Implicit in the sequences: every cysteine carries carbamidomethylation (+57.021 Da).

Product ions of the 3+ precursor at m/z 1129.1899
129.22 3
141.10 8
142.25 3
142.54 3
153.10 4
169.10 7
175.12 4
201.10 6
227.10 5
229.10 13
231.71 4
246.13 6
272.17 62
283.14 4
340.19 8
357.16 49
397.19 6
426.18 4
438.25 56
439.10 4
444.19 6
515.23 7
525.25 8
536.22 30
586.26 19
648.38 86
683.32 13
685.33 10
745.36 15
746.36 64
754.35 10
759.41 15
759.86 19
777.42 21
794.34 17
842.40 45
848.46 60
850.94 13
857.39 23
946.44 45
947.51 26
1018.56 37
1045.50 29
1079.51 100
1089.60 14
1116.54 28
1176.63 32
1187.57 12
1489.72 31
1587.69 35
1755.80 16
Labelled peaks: 175.12 y1 +R | 272.17 y2 +P | 536.22 y4 +PS[Phospho] | 746.36 y6 +PL | 946.44 y8 +AE | 1045.50 y9 +V | 1116.54 y10 +A | 1187.57 y11 +A | 842.40 b8 | 1587.69 b15 | 794.34 b15^2 | 1755.80 b17 +PA | 438.25 y4-H3PO4 | 648.38 y6-H3PO4 | 777.42 y7-H3PO4 | 857.39 y7-H2O | 848.46 y8-H3PO4 | 1018.56 y10-H3PO4 | 1089.60 y11-H3PO4 | 1176.63 y12-H3PO4 | 850.94 y17-H3PO4^2 | 153.10 b2-H2O | 1079.51 b11-H3PO4 | 1489.72 b15-H3PO4 | 745.36 b15-H3PO4^2 | 141.10 AP-CO internal | 169.10 AP internal | 201.10 PM-CO internal | 227.10 PE internal | 229.10 PM internal | 340.19 PEL internal | 357.16 PMQ internal | 397.19 PAPM internal | 444.19 PMQS internal | 515.23 PMQSA internal | 525.25 PAPMQ internal | 586.26 PMQSAA internal
Candidate peptides:
#1 LGGAEEERPGT[Phospho]PELAPAPMQSAAVAEPLPS[Phospho]PR	very likely
Mods: phosphorylation on T11 and phosphorylation on S30; Calculated mass: 3384.5462 Da; Precursor error: +0.5 ppm; Matched intensity: 89%; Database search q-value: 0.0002; Protein: SH3 and multiple ankyrin repeat domains protein 3 (SHANK3, Q9BYB0); Species: Homo sapiens; Measured neutral mass: 3384.548 Da

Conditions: The sample analysed here came from Homo sapiens. Sample conditions: material: cancer cell line. Enzymatic digestion was performed using trypsin. Analysis was carried out on Q Exactive Plus.